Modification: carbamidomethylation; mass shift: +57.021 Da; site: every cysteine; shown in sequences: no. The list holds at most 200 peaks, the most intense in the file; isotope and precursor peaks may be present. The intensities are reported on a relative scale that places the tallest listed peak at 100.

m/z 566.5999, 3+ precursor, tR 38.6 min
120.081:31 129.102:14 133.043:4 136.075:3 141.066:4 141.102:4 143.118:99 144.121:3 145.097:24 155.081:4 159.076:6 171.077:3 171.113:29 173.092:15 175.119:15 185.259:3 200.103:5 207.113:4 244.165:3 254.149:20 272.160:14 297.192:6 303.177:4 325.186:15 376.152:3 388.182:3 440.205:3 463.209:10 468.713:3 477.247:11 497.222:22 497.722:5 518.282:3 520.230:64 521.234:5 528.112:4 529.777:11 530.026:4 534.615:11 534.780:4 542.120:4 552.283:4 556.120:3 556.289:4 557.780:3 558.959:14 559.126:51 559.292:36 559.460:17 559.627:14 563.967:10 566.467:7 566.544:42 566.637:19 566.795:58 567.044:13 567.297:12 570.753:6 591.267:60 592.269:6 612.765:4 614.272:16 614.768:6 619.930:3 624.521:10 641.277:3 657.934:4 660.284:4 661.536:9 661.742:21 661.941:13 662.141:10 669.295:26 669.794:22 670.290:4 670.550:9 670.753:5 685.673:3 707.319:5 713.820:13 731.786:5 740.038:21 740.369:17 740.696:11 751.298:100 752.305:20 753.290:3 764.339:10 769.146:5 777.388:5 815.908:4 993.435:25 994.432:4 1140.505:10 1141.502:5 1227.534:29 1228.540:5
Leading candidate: GLTAQSFK(+114.04)CAGCQR (prob. 0.99)
PTMs: a diglycine remnant of ubiquitin on K8
Molecular formula: C68H112N24O23S2
Error: +0.3 ppm
Intensity explained: 57%
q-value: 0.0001
Protein: Pleckstrin homology domain-containing family M member 3 (Plekhm3, Q8BM47)
Location: 506-519
Organism: Mus musculus
Neutral mass: 1696.778 Da
Fragment matches:
immonium F	120.081
immonium C(cam)	133.043
a2	143.118
a2 M+1	144.121
int. TA-28	145.097
int. TA-18	155.081
b2	171.113
int. TA	173.092
y1	175.119
int. AQ	200.103
a3	244.165
b3-18	254.149
b3	272.160
y2	303.177
b4-18	325.186
y6^2	376.152
int. TAQS	388.182
y3	463.209
int. SFK(+114.04)	477.247
y7^2	497.222
y7^2 M+1	497.722
y4	520.230
y4 M+1	521.234
y8^2	570.753
y5	591.267
y5 M+1	592.269
y9^2	614.272
y9^2 M+1	614.768
y10-18^2	669.295
y10-18^2 M+1	669.794
y10-18^2 M+2	670.290
y11^2	713.820
y6	751.298
y6 M+1	752.305
y12^2	764.339
y7	993.435
y7 M+1	994.432
y8	1140.505
y8 M+1	1141.502
y9	1227.534
y9 M+1	1228.540

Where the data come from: Taxonomy: Mus musculus. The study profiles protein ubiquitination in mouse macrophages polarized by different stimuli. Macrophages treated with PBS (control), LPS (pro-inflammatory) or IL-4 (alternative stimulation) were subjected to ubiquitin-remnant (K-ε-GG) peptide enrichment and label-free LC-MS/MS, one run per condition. Conditions of this sample: material: macrophages; treatment: vehicle (PBS); extract: K-ε-GG ubiquitin remnant peptide enrichment. Digested with trypsin. Fragmentation was carried out by HCD, with Q Exactive as the instrument.